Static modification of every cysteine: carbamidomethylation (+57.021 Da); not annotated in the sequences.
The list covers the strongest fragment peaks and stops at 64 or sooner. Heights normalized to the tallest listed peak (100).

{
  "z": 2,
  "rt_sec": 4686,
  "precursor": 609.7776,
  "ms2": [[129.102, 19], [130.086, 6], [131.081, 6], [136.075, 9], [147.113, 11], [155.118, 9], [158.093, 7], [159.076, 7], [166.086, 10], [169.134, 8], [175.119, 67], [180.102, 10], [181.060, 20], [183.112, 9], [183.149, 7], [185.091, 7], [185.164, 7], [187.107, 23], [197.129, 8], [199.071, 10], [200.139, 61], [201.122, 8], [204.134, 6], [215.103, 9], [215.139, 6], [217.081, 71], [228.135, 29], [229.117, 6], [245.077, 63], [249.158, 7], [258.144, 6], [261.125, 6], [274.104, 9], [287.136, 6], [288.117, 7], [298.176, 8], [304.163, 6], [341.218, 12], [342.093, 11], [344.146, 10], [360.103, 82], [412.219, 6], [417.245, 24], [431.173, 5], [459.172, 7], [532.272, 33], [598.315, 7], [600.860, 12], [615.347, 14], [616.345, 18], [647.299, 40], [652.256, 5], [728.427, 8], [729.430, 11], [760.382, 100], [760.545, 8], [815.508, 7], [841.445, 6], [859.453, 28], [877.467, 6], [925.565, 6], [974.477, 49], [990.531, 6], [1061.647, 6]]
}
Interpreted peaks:
158.093  y1-NH3
175.119  y1
187.107  int. DV-CO
201.122  int. LD-CO
215.103  int. DV
217.081  a2
229.117  int. LD
245.077  b2
287.136  y2-NH3
304.163  y2
342.093  b3-H2O
344.146  int. EDV
360.103  b3
417.245  y3
459.172  b4
532.272  y4
647.299  y5
760.382  y6
841.445  y7-H2O
859.453  y7
974.477  y8
Likeliest peptide: DEDVLDDLER 99%
Formula: C49H79N13O23
Error: -0.4 ppm
From protein: DUF1415 domain-containing protein (Rmet_0870, Q1LQ20)
Residues: 60-69
Species: Cupriavidus metallidurans
Measured neutral mass: 1217.541 Da
Stretches of unproven order: D1-E2

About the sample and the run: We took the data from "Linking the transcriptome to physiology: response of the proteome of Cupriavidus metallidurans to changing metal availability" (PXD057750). The biological material was derived from Cupriavidus metallidurans CH34. Experimental condition: medium: Tris-buffered mineral salt medium with sodium gluconate. The peptides result from digestion with trypsin. The fragmentation method was HCD, and the measurements were made on Orbitrap Exploris 480.